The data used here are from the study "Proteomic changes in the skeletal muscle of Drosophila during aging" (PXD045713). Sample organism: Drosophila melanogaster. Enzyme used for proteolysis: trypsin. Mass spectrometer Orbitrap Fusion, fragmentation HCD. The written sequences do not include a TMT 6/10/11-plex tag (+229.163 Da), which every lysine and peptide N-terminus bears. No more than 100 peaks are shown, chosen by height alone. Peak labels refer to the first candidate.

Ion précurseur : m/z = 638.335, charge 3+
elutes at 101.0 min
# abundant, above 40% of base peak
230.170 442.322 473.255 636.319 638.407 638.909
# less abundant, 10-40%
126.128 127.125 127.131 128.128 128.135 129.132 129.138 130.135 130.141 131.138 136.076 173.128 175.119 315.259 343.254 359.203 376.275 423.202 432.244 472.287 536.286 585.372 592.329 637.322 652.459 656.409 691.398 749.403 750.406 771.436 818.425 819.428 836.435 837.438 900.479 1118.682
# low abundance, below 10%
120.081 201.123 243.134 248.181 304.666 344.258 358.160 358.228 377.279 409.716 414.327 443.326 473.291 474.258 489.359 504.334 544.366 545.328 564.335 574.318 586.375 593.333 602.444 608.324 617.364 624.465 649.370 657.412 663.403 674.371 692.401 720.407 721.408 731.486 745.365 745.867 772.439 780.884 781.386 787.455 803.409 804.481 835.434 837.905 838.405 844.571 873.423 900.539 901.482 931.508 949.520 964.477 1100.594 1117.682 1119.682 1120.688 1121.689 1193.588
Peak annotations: 175.12 y1 +R, 423.20 y3 +TM[Oxidation], 536.29 y4 +L, 649.37 y5 +L, 720.41 y6 +A, 835.43 y7 +D, 964.48 y8 +E, 358.23 b1 +Q, 473.26 b2 +D, 636.32 b3 +Y, 749.40 b4 +I, 836.44 b5 +S, 949.52 b6 +L, 1193.59 b8 +ED, 359.20 y3-CH4SO, 472.29 y4-CH4SO, 585.37 y5-CH4SO, 656.41 y6-CH4SO, 771.44 y7-CH4SO, 900.48 y8-CH4SO, 1100.59 y10-CH4SO, 818.43 b5-H2O, 931.51 b6-H2O, 608.32 a3, 721.41 a4, 358.16 internal LED, 136.08 imm Y, 230.17 tag ion, 126.13 tag reporter, 127.13 tag reporter, 127.13 tag reporter, 128.13 tag reporter, 128.14 tag reporter, 129.13 tag reporter, 129.14 tag reporter, 130.14 tag reporter, 130.14 tag reporter, 131.14 tag reporter, 473.29 y4-CH4SO isotope, 474.26 b2 isotope, 586.38 y5-CH4SO isotope, 637.32 b3 isotope, 657.41 y6-CH4SO isotope, 750.41 b4 isotope, 772.44 y7-CH4SO isotope, 819.43 b5-H2O isotope, 837.44 b5 isotope, 901.48 y8-CH4SO isotope
Call: QDYISLEDALLTM[Oxidation]R
ID confidence: 0.99
Elemental formula: C80[13C]4H138N19[15N]O28S
Backbone bonds with an ion: 12 of 13
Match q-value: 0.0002
Protein match: LD10016p (Dmel\CG2004, Q9W3C3)
Protein positions: 158-171
Taxon: Drosophila melanogaster
Precursor neutral mass: 1911.983 Da
Residues the ladder does not order: T12-M13